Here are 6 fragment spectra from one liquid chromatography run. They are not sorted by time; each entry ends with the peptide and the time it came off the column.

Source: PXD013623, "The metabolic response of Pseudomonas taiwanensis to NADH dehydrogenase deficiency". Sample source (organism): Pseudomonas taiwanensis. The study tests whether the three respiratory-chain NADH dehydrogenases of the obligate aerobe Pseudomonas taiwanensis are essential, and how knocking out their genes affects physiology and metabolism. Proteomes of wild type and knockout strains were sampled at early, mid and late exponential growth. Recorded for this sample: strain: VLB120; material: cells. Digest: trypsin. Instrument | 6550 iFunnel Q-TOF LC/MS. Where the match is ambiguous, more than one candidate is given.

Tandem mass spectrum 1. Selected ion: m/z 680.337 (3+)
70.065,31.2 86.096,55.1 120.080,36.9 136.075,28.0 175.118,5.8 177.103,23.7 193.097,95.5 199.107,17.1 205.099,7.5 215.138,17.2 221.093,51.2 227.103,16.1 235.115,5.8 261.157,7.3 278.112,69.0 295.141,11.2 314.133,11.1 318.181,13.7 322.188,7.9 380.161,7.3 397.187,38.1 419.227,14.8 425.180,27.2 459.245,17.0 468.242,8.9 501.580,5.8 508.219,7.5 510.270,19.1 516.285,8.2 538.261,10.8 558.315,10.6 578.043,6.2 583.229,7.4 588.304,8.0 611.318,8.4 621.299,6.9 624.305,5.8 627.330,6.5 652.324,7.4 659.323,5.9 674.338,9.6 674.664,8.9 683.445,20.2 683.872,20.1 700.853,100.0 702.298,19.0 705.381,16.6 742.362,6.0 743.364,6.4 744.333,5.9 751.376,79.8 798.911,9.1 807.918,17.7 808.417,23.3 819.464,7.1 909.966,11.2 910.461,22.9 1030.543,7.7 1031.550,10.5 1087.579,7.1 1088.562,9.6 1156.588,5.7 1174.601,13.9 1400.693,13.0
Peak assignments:
175.118	y1 +R
322.188	y2 +F
459.245	y3 +H
558.315	y4 +V
705.381	y5 +F
1030.543	y8 +PDL
1087.579	y9 +G
1174.601	y10 +S
652.324	y11++ +E
1400.693	y12 +P
700.853	y12++
751.376	y13++ +T
807.918	y14++ +I
909.966	y16++ +GF
221.093	b2 +GY
278.112	b3 +G
425.180	b4 +F
538.261	b5 +I
1156.588	y10-H2O
742.362	y13-H2O++
798.911	y14-H2O++
621.299	b6-H2O
193.097	a2
397.187	a4
510.270	a5
674.338	precursor-H2O+++
674.664	precursor-NH3+++
177.103	internal GF-CO
199.107	internal TP
205.099	internal GF
215.138	internal IT
227.103	internal PE
314.133	internal PES
318.181	internal GFI
419.227	internal GFIT
70.065	immonium P
86.096	immonium L/I
120.080	immonium F
136.075	immonium Y
808.417	y14++ M+1
910.461	y16++ M+1
Top candidate: GYGFITPESGPDLFVHFR
Match confidence: 0.99
Runners-up: n/a
tR = 65.2 min

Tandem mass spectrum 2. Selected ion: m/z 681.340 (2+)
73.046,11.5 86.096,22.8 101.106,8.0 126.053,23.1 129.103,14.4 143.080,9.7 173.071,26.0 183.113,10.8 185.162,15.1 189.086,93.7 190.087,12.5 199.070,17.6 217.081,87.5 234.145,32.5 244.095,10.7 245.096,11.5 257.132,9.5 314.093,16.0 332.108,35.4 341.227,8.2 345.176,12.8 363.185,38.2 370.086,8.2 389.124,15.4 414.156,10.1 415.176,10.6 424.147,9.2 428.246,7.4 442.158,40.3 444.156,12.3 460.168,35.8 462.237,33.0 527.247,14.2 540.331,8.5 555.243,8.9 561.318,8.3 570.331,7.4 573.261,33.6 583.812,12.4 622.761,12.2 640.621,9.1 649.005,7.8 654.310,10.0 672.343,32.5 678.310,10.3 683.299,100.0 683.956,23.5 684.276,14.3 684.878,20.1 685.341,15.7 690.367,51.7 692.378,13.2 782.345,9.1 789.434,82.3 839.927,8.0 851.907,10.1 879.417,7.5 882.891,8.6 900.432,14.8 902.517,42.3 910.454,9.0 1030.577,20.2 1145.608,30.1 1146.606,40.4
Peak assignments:
234.145	y2 +SK
363.185	y3 +E
561.318	y5 +VV
690.367	y6 +E
789.434	y7 +V
902.517	y8 +L
1030.577	y10 +GA
1145.608	y11 +D
217.081	b2 +SE
332.108	b3 +D
389.124	b4 +G
460.168	b5 +A
573.261	b6 +L
900.432	b9 +VEV
129.103	y1-H2O
345.176	y3-H2O
199.070	b2-H2O
314.093	b3-H2O
442.158	b5-H2O
555.243	b6-H2O
654.310	b7-H2O
189.086	a2
672.343	precursor-H2O++
86.096	immonium L/I
101.106	immonium K
190.087	a2 M+1
1146.606	y11 M+1
Top candidate: SEDGALVEVVESK
Match confidence: 0.99
Runners-up: n/a
tR = 28.2 min

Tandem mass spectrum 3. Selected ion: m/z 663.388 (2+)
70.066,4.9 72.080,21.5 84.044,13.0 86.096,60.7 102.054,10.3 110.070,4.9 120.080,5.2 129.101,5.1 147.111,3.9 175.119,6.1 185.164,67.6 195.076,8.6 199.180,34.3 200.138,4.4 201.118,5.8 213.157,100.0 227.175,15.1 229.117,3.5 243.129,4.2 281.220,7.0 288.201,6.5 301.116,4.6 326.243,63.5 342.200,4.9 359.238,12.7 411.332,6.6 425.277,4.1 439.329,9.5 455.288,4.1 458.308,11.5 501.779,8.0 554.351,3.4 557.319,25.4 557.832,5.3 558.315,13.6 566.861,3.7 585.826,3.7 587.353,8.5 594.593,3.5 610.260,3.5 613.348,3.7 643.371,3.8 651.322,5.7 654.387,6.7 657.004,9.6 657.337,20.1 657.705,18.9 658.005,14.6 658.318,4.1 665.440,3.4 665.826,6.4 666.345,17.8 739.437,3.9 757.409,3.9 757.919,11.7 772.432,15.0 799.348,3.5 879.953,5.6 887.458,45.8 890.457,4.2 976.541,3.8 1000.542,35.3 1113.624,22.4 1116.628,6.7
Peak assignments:
175.119	y1 +R
288.201	y2 +L
359.238	y3 +A
458.308	y4 +V
587.353	y5 +E
772.432	y7 +GQ
887.458	y8 +D
1000.542	y9 +L
1113.624	y10 +L
557.319	y10++
213.157	b2 +LV
326.243	b3 +L
439.329	b4 +L
554.351	b5 +D
739.437	b7 +GQ
185.164	a2
411.332	a4
654.387	precursor-H2O++
199.180	internal LL-CO
227.175	internal LL
229.117	internal LD
301.116	internal DGQ
342.200	internal LLD
72.080	immonium V
84.044	immonium E-H2O
86.096	immonium L/I
102.054	immonium E
Top candidate: LVLLDGQEVALR
Match confidence: 0.99
Runners-up: n/a
tR = 47.2 min

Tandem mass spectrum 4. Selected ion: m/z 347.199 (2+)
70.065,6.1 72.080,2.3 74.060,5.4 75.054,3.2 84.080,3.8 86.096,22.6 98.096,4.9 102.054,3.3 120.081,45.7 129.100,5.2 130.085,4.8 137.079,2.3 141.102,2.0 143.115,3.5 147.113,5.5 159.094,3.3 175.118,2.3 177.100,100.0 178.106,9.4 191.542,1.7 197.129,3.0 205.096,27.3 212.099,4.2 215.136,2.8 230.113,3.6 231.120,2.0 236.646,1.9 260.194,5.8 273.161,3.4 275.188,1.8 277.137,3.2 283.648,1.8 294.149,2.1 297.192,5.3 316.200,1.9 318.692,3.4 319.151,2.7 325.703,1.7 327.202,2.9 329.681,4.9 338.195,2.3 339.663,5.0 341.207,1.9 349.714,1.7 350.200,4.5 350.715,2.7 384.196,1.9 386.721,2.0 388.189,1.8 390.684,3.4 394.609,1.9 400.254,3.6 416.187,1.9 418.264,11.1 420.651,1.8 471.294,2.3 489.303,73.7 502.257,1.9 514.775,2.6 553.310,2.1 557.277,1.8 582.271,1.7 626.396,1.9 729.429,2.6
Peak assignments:
147.113	y1 +K
260.194	y2 +I
418.264	y4 +GT
489.303	y5 +A
318.692	y6++ +F
205.096	b2 +GF
129.100	y1-H2O
130.085	y1-NH3
400.254	y4-H2O
471.294	y5-H2O
236.646	y5-NH3++
416.187	b5-H2O
177.100	a2
338.195	precursor-H2O++
230.113	internal AGT
74.060	immonium T
84.080	immonium K-NH3
86.096	immonium L/I
120.081	immonium F
Top candidate: GFAGTIK
Match confidence: 0.95
Runners-up: n/a
tR = 9.4 min

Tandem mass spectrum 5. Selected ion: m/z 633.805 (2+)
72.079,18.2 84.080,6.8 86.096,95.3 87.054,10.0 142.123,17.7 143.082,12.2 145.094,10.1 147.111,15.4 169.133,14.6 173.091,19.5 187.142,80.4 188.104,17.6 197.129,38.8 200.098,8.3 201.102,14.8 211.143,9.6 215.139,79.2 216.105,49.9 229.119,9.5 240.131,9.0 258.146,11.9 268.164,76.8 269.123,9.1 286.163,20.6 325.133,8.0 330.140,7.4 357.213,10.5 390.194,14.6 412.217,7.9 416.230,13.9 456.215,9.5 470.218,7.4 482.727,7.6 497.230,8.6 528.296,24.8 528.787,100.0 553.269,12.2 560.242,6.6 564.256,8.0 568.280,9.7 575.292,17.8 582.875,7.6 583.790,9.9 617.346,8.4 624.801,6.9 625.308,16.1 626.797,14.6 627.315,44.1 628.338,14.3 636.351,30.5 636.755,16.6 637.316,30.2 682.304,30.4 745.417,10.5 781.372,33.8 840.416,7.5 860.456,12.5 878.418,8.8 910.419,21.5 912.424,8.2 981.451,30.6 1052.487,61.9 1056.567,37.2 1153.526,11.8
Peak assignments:
147.111	y1 +K
390.194	y3 +NE
553.269	y4 +Y
682.304	y5 +E
781.372	y6 +V
910.419	y7 +E
981.451	y8 +A
1052.487	y9 +A
1153.526	y10 +T
215.139	b2 +LT
357.213	b4 +AA
258.146	y2-H2O
197.129	b2-H2O
268.164	b3-H2O
187.142	a2
624.801	precursor-H2O++
625.308	precursor-NH3++
143.082	internal AA
173.091	internal TA
229.119	internal EV
72.079	immonium V
84.080	immonium K-NH3
86.096	immonium L/I
87.054	immonium N
Top candidate: LTAAEVEYNEK
Match confidence: 0.90
Runners-up: n/a
tR = 11.1 min

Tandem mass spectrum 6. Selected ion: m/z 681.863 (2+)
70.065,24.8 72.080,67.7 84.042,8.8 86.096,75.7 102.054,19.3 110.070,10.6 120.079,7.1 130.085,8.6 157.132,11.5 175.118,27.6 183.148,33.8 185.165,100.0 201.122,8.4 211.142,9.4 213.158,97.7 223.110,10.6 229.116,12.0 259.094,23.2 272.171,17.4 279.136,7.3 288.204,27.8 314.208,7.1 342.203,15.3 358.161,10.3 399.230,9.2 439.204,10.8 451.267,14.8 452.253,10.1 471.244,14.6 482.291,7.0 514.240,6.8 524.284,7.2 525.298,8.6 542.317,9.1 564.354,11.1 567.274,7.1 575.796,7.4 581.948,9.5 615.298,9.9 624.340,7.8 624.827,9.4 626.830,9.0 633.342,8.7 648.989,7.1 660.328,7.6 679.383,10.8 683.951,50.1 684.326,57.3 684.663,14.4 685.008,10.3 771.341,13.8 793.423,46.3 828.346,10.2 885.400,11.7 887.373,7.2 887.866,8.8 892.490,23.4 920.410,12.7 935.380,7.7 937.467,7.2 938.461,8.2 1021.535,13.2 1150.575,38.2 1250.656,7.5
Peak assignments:
175.118	y1 +R
288.204	y2 +I
451.267	y3 +Y
564.354	y4 +L
679.383	y5 +D
793.423	y6 +N
892.490	y7 +V
1021.535	y8 +E
1150.575	y9 +E
575.796	y9++
213.158	b2 +LV
342.203	b3 +E
471.244	b4 +E
567.274	y9-NH3++
185.165	a2
314.208	a3
259.094	internal EE
358.161	internal VEE
72.080	immonium V
86.096	immonium L/I
102.054	immonium E
Top candidate: LVEEVNDLYIR
Match confidence: 0.99
Runners-up: n/a
tR = 34.7 min